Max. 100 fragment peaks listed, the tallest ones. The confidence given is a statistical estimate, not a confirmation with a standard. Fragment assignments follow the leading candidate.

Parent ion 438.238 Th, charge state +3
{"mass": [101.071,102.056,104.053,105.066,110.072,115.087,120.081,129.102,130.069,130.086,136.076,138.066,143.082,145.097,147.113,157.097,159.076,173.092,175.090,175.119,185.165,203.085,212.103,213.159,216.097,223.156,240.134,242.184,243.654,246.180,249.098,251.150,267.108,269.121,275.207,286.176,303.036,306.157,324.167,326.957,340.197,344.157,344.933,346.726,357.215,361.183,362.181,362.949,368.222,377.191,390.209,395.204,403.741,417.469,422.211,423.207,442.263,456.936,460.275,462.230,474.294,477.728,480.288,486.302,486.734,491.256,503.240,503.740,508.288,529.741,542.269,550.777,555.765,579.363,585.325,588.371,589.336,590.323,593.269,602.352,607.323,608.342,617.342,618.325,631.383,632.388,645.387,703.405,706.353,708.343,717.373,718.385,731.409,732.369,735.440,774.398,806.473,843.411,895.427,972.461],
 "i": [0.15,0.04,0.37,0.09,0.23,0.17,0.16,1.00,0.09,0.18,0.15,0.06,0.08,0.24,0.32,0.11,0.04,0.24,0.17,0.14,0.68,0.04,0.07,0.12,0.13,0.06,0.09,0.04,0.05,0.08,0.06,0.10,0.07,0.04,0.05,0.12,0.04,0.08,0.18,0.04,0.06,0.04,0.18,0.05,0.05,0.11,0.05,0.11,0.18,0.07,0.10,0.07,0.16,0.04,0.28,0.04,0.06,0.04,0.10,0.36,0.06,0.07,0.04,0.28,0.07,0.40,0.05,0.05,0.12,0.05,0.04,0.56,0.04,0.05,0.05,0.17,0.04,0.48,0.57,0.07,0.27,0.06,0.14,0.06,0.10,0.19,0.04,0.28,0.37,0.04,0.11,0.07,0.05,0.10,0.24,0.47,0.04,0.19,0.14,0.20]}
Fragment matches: Imm-E at 102.06 | Imm-M at 104.05 | Imm-H at 110.07 | y1 at 175.12 | a2 at 185.17 | b2 at 213.16 | y3-NH3 at 344.16 | y3 at 361.18 | internal KEH-H2O at 377.19 | internal KEH at 395.20 | y7++ at 422.21 | y4 at 462.23 | y8-H2O++ at 477.73 | y8++ at 486.73 | internal IKEH at 508.29 | y9-NH3++ at 542.27 | y9++ at 550.78 | b5-H2O at 589.34 | b5-NH3 at 590.32 | y5 at 593.27 | y10++ at 607.32 | b6-NH3 at 703.41 | y6 at 706.35 | y7 at 843.41 | y8 at 972.46
Best candidate: VIKEHLMTGER
Chance of being right: 0.99
Lower-ranked matches: -
Mods: none; Formula: C56H97N17O17S; Monoisotopic mass: 1311.6969 Da; Explained intensity: 39%; Cleavages seen: 9 of 10; Observed mass: 1311.692 Da
Probable co-eluting peptide: VGDQVEVK (2+), giving y1 at 147.11 | b2 at 157.10 | y2 at 246.18 | y4 at 474.29 | y5 at 602.35 | y6 at 717.37 | y7 at 774.40

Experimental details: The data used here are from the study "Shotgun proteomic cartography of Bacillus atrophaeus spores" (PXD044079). Derived from Bacillus atrophaeus ATCC 9372. Sample conditions: strain: ATCC 9372; material: spores; extract: SDS-PAGE single band, trypsin digest. The protease here was trypsin. Instrument for these spectra: Q Exactive HF.